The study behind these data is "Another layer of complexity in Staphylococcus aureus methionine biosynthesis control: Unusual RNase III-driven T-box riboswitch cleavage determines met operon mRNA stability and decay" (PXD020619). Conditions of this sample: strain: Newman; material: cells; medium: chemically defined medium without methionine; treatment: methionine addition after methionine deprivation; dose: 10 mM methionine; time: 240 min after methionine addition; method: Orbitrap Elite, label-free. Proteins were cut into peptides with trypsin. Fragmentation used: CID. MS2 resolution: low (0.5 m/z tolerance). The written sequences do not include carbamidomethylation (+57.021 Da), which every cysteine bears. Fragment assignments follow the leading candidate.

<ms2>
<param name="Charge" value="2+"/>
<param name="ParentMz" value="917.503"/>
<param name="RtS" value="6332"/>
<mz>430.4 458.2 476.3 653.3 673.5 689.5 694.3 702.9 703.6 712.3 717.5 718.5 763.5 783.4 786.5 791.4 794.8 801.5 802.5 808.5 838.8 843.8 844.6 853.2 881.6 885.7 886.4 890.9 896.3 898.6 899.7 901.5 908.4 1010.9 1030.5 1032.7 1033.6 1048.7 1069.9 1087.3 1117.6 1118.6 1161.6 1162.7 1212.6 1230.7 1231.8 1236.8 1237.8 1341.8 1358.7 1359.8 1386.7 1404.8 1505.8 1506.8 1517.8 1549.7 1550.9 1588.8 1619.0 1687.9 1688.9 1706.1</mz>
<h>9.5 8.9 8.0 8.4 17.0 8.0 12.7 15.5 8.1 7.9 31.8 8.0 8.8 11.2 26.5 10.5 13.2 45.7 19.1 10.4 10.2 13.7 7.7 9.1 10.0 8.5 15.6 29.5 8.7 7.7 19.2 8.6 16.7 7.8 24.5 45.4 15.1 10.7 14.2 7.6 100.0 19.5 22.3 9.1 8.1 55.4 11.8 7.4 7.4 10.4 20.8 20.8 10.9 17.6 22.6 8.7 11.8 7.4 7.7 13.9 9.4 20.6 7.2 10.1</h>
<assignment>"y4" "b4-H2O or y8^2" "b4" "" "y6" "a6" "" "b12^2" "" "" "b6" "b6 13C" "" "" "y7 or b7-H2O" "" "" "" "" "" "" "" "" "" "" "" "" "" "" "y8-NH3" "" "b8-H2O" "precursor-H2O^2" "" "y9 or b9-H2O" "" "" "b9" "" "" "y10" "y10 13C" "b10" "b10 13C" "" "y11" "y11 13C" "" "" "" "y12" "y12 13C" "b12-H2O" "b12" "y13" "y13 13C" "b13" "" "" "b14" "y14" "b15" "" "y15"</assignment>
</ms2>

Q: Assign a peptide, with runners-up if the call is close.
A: KSIFQISDEINELAVK (0.99)